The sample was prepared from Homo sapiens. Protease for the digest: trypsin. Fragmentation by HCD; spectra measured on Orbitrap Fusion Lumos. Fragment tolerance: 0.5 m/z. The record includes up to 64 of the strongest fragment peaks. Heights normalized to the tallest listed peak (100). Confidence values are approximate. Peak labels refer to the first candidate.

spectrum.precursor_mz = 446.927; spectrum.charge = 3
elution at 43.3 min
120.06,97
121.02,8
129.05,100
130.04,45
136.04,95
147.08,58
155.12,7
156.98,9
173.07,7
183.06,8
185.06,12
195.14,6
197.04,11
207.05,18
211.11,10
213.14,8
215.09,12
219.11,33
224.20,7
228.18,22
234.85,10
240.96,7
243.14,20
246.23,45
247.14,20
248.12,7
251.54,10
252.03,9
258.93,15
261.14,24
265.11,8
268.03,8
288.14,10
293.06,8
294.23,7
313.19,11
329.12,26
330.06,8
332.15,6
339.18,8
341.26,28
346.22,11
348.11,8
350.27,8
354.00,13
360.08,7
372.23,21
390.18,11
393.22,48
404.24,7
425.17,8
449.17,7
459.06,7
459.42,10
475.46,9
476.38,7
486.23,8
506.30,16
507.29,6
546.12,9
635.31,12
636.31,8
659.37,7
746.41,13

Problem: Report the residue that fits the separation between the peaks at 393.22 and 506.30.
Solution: With a residue mass of 113.08, leucine or isoleucine (L/I) matches the gap of 113.08.

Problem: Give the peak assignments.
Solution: 147.08 [y1 +K], 246.23 [y2 +V], 393.22 [y3 +F], 506.30 [y4 +I], 635.31 [y5 +E], 228.18 [b2 +VK], 341.26 [b3 +I], 288.14 [b5^2 +AY], 129.05 [y1-H2O], 746.41 [y6-H2O], 211.11 [b2-NH3], 313.19 [a3], 120.06 [F immonium], 136.04 [Y immonium], 507.29 [y4 13C]

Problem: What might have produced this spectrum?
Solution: VKIAYEEIFVK
Estimated probability: 0.99
Alternative assignments: nothing close

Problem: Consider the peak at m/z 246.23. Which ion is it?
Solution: The peak at m/z 246.23 belongs to y2, i.e. the last 2 residues (VK), charge 1+.

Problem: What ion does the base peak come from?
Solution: m/z 129.05 = y1-H2O; the last residue (K), charge 1+ after loss of water.

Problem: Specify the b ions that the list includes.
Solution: b2, b3 and b5.

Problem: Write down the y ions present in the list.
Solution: y1, y2, y3, y4 and y5.